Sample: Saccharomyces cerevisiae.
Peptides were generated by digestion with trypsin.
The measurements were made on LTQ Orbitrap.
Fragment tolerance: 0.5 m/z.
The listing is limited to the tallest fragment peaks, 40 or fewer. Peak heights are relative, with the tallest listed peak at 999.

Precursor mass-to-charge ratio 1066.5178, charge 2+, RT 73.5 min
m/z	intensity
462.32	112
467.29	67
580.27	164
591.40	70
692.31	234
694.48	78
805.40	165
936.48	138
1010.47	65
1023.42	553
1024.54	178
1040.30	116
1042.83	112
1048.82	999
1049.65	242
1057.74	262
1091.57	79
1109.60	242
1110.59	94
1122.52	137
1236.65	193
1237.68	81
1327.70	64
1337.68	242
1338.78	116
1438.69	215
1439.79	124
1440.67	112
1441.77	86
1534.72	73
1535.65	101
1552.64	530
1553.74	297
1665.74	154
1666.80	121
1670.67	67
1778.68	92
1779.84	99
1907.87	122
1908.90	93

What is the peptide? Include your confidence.
HSELINTTNVSMLTETGER [very high]

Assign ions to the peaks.
462.32,y4
467.29,b4
580.27,b5
591.40,y5
692.31,y6
694.48,b6
805.40,y7
936.48,y8
1010.47,b9
1023.42,y9
1024.54,y9+i
1057.74,precursor-H2O²⁺
1091.57,b10-H2O
1109.60,b10
1110.59,b10+i
1122.52,y10
1236.65,y11
1237.68,y11+i
1327.70,b12
1337.68,y12
1338.78,y12+i
1438.69,y13
1439.79,y13+i
1534.72,y14-H2O
1535.65,y14-NH3
1552.64,y14
1553.74,y14+i
1665.74,y15
1666.80,y15+i
1670.67,b15
1907.87,y17
1908.90,y17+i

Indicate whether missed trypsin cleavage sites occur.
None.

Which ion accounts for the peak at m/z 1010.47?
What appears at m/z 1010.47 is b9, namely the first 9 residues (HSELINTTN), charge 1+.

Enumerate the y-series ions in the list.
y4, y5, y6, y7, y8, y9, y10, y11, y12, y13, y14, y15 and y17.